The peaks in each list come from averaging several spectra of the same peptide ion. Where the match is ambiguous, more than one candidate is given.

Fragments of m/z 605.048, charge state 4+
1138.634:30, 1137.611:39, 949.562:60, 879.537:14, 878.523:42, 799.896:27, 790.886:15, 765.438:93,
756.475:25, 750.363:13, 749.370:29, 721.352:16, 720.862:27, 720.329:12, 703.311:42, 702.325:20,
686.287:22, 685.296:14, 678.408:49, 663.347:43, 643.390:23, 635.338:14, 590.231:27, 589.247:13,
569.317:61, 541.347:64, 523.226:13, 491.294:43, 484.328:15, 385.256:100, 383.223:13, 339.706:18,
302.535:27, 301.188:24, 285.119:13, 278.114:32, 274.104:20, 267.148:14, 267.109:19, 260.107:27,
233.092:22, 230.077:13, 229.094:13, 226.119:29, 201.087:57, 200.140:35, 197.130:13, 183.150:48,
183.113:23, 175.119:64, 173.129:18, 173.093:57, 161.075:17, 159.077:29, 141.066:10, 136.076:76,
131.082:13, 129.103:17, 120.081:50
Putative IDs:
1. YNTNGGIVTGDGMGMALSHGVPLR 0.99
Modified residues: none; Molecular formula: C102H165N31O33S2; Share of listed intensity explained: 63%; Backbone bonds with an ion: 15 of 23; Taxon: Escherichia coli
Explained peaks:
1138.634:30 "y11 M+1", 1137.611:39 "y11", 949.562:60 "y9", 879.537:14 "y8 M+1", 878.523:42 "y8", 799.896:27 "y16²⁺", 790.886:15 "y16-H2O²⁺", 765.438:93 "y7",
756.475:25 "?", 750.363:13 "?", 749.370:29 "y15²⁺", 721.352:16 "y14²⁺ M+1", 720.862:27 "y14²⁺", 720.329:12 "b7", 703.311:42 "b7-NH3", 702.325:20 "b7-H2O",
686.287:22 "?", 685.296:14 "?", 678.408:49 "y6", 663.347:43 "y13²⁺", 643.390:23 "?", 635.338:14 "?", 590.231:27 "?", 589.247:13 "?",
569.317:61 "y11²⁺", 541.347:64 "y5", 523.226:13 "?", 491.294:43 "?", 484.328:15 "y4", 385.256:100 "y3", 383.223:13 "y7²⁺", 339.706:18 "y6²⁺",
302.535:27 "?", 301.188:24 "?", 285.119:13 "?", 278.114:32 "b2", 274.104:20 "TGD internal", 267.148:14 "?", 267.109:19 "?", 260.107:27 "b2-H2O",
233.092:22 "?", 230.077:13 "GDG internal", 229.094:13 "NGG internal", 226.119:29 "?", 201.087:57 "?", 200.140:35 "?", 197.130:13 "VP internal", 183.150:48 "?",
183.113:23 "?", 175.119:64 "y1", 173.129:18 "?", 173.093:57 "?", 161.075:17 "?", 159.077:29 "TG internal", 141.066:10 "TG-H2O internal", 136.076:76 "imm(Y)",
131.082:13 "TG-CO internal", 129.103:17 "?", 120.081:50 "?"

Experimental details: Derived from Escherichia coli. Fragmentation used: HCD.